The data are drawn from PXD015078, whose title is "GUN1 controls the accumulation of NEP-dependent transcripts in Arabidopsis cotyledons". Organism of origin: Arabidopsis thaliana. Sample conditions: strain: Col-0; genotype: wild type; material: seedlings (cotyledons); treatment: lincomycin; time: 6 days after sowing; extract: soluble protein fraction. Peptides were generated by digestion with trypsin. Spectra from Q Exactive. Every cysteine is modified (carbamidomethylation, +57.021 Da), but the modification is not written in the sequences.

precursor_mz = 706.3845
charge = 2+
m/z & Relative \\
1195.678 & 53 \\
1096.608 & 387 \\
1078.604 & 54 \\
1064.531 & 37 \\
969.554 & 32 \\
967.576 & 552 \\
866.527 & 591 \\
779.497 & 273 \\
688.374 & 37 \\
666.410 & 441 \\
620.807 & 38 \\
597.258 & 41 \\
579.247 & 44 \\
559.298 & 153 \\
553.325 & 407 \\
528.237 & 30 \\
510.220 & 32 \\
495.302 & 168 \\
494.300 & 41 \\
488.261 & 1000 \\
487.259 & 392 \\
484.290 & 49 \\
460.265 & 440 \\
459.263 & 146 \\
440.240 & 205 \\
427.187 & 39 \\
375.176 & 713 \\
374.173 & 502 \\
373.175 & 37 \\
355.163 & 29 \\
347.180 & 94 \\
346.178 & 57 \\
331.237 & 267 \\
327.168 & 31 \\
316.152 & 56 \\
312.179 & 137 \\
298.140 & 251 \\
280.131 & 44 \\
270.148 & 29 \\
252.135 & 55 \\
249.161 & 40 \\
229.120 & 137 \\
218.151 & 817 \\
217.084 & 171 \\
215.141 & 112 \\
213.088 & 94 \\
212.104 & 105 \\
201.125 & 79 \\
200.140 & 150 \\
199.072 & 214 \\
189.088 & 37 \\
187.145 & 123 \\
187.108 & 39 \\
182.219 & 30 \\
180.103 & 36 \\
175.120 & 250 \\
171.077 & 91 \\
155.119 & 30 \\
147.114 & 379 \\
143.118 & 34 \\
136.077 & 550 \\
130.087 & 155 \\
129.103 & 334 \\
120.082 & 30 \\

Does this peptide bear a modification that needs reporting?
No modifications to list.

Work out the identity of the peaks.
[(175.120, "y1 +R"), (312.179, "y2 +H"), (440.240, "y3 +Q"), (553.325, "y4 +L"), (666.410, "y5 +L"), (779.497, "y6 +L"), (866.527, "y7 +S"), (967.576, "y8 +T"), (484.290, "y8²⁺"), (1096.608, "y9 +E"), (1195.678, "y10 +V"), (217.084, "b2 +ES"), (316.152, "b3 +V"), (1078.604, "y9-H2O"), (199.072, "b2-H2O"), (298.140, "b3-H2O"), (427.187, "b4-H2O"), (528.237, "b5-H2O"), (189.088, "a2")]

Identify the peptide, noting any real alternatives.
ESVETSLLLQHR (confidence 99%)

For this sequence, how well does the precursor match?
m/z calculated: 706.3806. Resulting error: +5.5 ppm.

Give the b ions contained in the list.
b2 and b3.